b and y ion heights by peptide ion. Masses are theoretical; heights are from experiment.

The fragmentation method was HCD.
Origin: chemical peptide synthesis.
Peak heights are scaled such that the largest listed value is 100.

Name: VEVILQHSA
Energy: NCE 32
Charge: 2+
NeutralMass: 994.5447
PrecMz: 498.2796
peak_mz: [177.087, 229.118, 278.148, 314.146, 328.187, 334.690, 384.224, 441.271, 442.204, 555.289, 668.373, 767.441, 896.484]
abundance: [2, 100, 1, 47, 22, 2, 1, 3, 13, 36, 31, 38, 10]
annotation: ["y2", "b2", "y5++", "y3", "b3", "y6++", "y7++", "b4", "y4", "y5", "y6", "y7", "y8"]

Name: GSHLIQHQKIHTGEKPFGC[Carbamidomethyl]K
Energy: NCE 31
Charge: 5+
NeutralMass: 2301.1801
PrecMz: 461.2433
peak_mz: [145.061, 147.113, 282.120, 304.647, 307.143, 341.836, 364.165, 368.694, 387.206, 387.522, 395.204, 427.239, 451.236, 461.726, 467.915, 508.288, 510.601, 511.233, 512.250, 522.943, 556.288, 565.641, 580.779, 598.974, 608.286, 636.346, 637.322, 701.369, 736.381, 922.445]
abundance: [10, 15, 28, 45, 7, 4, 29, 4, 11, 7, 30, 9, 11, 100, 7, 16, 5, 31, 41, 6, 35, 9, 9, 8, 47, 12, 10, 5, 7, 5]
annotation: ["b2", "y1", "b3", "y5++", "y2", "y9+++", "y3", "y6++", "b7++", "y10+++", "b4", "b11+++", "b8++", "y8++", "y12+++", "b5", "y13+++", "y4", "y9++", "b14+++", "y14+++", "b15+++", "y10++", "y15+++", "y5", "b6", "y11++", "y12++", "y6", "y8"]

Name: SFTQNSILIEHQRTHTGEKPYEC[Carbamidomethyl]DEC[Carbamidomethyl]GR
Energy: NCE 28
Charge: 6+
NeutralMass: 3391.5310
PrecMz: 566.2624
peak_mz: [175.119, 196.589, 232.140, 235.108, 336.155, 392.171, 398.639, 464.214, 521.214, 578.257, 593.219, 636.241, 657.266, 665.289, 665.620, 708.306, 750.298, 753.992, 778.373, 796.271, 797.006, 800.822, 834.701, 872.396, 925.314, 1088.377, 1185.430]
abundance: [18, 3, 42, 60, 11, 100, 8, 13, 31, 31, 23, 20, 10, 36, 7, 29, 14, 49, 8, 39, 94, 10, 49, 32, 20, 10, 25]
annotation: ["y1", "y3++", "y2", "b2", "b3", "y3", "y6++", "b4", "y4", "b5", "y9++", "y5", "y10++", "b6", "y16+++", "y17+++", "y12++", "y18+++", "b7", "y6", "y19+++", "y13++", "y20+++", "y21+++", "y7", "y8", "y9"]

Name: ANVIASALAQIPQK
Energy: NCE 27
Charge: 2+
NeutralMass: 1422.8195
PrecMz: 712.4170
peak_mz: [147.113, 186.087, 275.171, 285.156, 372.224, 398.240, 399.248, 469.277, 478.282, 485.308, 556.309, 570.343, 613.367, 627.346, 684.404, 740.430, 797.488, 811.467, 868.525, 939.526, 955.557, 1026.594, 1052.610, 1139.678, 1238.747]
abundance: [4, 49, 3, 78, 100, 19, 3, 15, 1, 20, 6, 1, 15, 9, 37, 10, 34, 7, 22, 7, 55, 66, 10, 28, 3]
annotation: ["y1", "b2", "y2", "b3", "y3", "b4", "y7++", "b5", "y9++", "y4", "b6", "y11++", "y5", "b7", "y6", "b8", "y7", "b9", "y8", "b10", "y9", "y10", "b11", "y11", "y12"]

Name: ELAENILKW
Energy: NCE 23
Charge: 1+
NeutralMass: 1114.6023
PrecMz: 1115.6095
peak_mz: [333.192, 443.214, 446.276, 557.257, 559.360, 670.341, 673.403, 783.425, 802.446, 873.483, 911.520, 986.567]
abundance: [12, 2, 14, 25, 8, 100, 17, 84, 7, 7, 56, 4]
annotation: ["y2", "b4", "y3", "b5", "y4", "b6", "y5", "b7", "y6", "y7", "b8", "y8"]

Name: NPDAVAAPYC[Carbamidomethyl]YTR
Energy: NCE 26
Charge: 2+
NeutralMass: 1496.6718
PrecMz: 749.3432
peak_mz: [175.119, 212.103, 276.167, 327.130, 398.167, 497.235, 568.273, 599.261, 639.310, 692.322, 859.377, 930.414, 1001.451, 1100.519, 1171.556, 1286.583]
abundance: [4, 19, 4, 7, 49, 27, 22, 2, 12, 8, 83, 59, 100, 38, 26, 11]
annotation: ["y1", "b2", "y2", "b3", "b4", "b5", "b6", "y4", "b7", "y12++", "y6", "y7", "y8", "y9", "y10", "y11"]

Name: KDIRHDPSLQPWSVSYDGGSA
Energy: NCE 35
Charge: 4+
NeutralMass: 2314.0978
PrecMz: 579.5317
peak_mz: [177.087, 234.108, 244.129, 291.130, 354.861, 357.213, 383.204, 397.547, 406.157, 429.898, 431.730, 475.246, 491.925, 513.314, 520.935, 531.788, 569.220, 595.817, 637.323, 644.344, 656.252, 737.383, 765.400, 780.900, 830.434, 862.453, 873.950, 955.481, 1062.569, 1190.628]
abundance: [37, 2, 5, 1, 1, 1, 14, 6, 3, 1, 2, 17, 3, 2, 2, 36, 2, 100, 3, 13, 2, 9, 18, 9, 4, 2, 3, 2, 5, 8]
annotation: ["y2", "y3", "b2", "y4", "b9+++", "b3", "b6++", "b10+++", "y5", "b11+++", "b7++", "b8++", "b12+++", "b4", "b13+++", "b9++", "y6", "b10++", "b16+++", "b11++", "y7", "b12++", "b6", "b13++", "b14++", "b7", "b15++", "b16++", "b9", "b10"]